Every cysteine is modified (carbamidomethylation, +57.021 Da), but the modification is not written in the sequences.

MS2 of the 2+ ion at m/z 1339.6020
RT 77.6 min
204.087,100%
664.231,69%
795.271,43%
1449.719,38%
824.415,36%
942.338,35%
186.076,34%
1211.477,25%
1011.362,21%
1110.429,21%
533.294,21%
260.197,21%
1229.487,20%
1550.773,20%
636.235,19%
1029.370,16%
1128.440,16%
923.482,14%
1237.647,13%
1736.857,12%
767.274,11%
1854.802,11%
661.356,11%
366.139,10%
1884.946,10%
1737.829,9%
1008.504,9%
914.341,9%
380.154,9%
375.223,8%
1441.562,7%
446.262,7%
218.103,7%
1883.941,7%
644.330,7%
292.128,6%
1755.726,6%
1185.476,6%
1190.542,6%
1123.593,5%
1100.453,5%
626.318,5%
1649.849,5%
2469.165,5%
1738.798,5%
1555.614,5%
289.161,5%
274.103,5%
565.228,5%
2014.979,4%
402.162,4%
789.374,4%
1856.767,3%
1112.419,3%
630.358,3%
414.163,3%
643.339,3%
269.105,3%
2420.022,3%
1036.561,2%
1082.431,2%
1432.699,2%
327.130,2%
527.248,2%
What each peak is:
- 260.197: y2 +LK
- 375.223: y3 +D
- 446.262: y4 +A
- 533.294: y5 +S
- 661.356: y6 +Q
- 824.415: y7 +Y
- 923.482: y8 +V
- 1036.561: y9 +L
- 1123.593: y10 +S
- 1237.647: y11 +N
- 1449.719: y13 +PD
- 1550.773: y14 +T
- 1649.849: y15 +V
- 1736.857: y16 +S
- 1883.941: y17 +F
- 2014.979: y18 +M
- 664.231: b7
- 795.271: b8 +M
- 942.338: b9 +F
- 1029.370: b10 +S
- 1128.440: b11 +V
- 1229.487: b12 +T
- 1441.562: b14 +PD
- 1555.614: b15 +N
- 1755.726: b17 +SL
- 1854.802: b18 +V
- 643.339: y6-H2O
- 644.330: y6-NH3
- 1432.699: y13-NH3
- 1011.362: b10-H2O
- 1110.429: b11-H2O
- 1211.477: b12-H2O
- 636.235: a7
- 767.274: a8
- 914.341: a9
- 269.105: internal-HM
- 274.103: internal-SAD
- 292.128: internal-YQ
- 327.130: internal-PDN
- 402.162: internal-QSAD
- 414.163: internal-PDNS
- 527.248: internal-PDNSL
- 626.318: internal-PDNSLV
- 1884.946: y17 13C
Leading candidate: [Gln->pyro-Glu]-QDGGGEHMFSVTPDNSLVYQSADLK (firm)
Calculated mass: 2677.1966 Da; Mass error: -2.7 ppm; Bond coverage: 16 of 24; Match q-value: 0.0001; Observed mass: 2677.189 Da; Stretches of unproven order: Q1-H7, P13-D14, L24-K25

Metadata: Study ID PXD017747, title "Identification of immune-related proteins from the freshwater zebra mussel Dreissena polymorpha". Sample: Dreissena polymorpha. Enzyme used for proteolysis: trypsin. The instrument in this experiment was Q Exactive HF.